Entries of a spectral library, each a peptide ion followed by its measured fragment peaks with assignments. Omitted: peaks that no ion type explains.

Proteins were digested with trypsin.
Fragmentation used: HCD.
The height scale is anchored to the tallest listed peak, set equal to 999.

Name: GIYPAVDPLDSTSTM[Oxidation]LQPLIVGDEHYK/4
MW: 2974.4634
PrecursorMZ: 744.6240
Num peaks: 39
129.102 80 y1-H2O
136.076 999 immonium Y
141.102 53 int PA-CO
143.118 252 a2
147.113 45 y1
169.097 107 int PA
171.113 103 b2
183.149 116 int PL-CO
211.144 102 int PL
233.131 42 int YP-CO
242.150 52 int LQ
249.091 37 int TM[Oxidation]
261.125 39 int YP
268.165 79 int PAV
310.177 36 y2
324.229 34 int PLI
326.171 72 int DPL
332.161 35 int YPA
334.177 68 b3
336.122 38 int STM[Oxidation]
383.193 231 int PAVD
389.185 59 int M[Oxidation]LQ
431.229 39 b4
441.200 47 int DPLD
447.235 53 y3
576.276 90 y4
585.813 69 y10(2+)
593.331 38 int PAVDPL
640.836 49 y11-H2O(2+)
698.351 34 b7-H2O
716.362 49 b7
748.326 258 y6
847.394 303 y7
960.478 189 y8
1073.556 51 y9
1170.616 647 y10
1281.648 59 y11-NH3
1298.678 35 y11
1411.758 36 y12
Reliability: near certain